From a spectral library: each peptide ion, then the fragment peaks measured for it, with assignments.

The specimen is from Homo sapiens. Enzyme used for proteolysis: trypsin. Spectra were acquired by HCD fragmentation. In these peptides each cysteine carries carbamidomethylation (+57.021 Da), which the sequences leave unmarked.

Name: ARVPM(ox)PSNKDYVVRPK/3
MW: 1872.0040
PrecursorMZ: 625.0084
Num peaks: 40
110.072 74
120.081 19
125.901 19
125.949 17
125.956 22
125.976 25
125.986 17
129.102 90 y1-H2O+
133.127 32
136.076 59 immonium Y
137.116 40
181.139 16
211.118 22 b2-NH3+
223.155 27
226.118 25
228.145 17 b2+
251.150 32
286.154 21 b5++
327.213 36 b3+
479.307 17
499.334 33 y4+
507.303 41 b5-CH4SO+
516.267 25
524.779 29
538.309 21
556.779 17 b10++
571.301 68 b5+
585.309 41
598.000 19
598.402 37 y5+
603.673 30 precursor-CH4SO+++
619.334 18 precursor-NH3+++
691.384 18 b7-CH4SO+
761.467 79 y6+
805.431 25 b8-CH4SO+
852.471 20
869.430 16 b8+
876.492 100 y7+
934.537 31
1004.588 21 y8+
Estimated probability: 99%